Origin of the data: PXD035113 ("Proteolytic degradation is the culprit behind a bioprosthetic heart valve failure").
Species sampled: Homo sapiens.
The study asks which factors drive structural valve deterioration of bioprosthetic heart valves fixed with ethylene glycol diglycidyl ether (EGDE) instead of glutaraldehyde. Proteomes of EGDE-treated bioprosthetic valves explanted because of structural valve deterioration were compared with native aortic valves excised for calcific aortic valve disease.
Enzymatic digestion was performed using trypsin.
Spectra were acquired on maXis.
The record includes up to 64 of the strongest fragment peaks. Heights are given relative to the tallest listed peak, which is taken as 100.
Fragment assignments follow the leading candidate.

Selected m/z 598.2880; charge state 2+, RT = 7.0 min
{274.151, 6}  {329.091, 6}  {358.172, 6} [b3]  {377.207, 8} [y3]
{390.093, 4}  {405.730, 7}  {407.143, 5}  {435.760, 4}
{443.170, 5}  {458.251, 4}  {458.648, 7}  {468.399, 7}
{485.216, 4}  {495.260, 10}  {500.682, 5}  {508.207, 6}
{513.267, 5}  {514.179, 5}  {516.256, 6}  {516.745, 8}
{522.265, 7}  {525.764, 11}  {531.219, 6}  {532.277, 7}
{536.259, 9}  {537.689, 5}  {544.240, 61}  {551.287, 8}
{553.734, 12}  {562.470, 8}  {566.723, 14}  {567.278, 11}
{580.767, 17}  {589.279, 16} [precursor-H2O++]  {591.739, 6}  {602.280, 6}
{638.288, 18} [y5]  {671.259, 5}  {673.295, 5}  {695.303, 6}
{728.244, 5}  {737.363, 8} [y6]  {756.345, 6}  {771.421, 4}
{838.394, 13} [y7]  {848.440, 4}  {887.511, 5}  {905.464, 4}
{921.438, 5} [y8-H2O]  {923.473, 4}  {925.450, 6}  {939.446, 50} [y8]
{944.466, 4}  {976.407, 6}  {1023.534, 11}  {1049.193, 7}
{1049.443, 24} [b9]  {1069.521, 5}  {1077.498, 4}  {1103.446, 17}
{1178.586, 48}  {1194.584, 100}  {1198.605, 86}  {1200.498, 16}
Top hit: [+57.0215]-AQTTVTC[+57.0215]TEK
Assignment confidence: 70%
Measured neutral mass: 1194.561 Da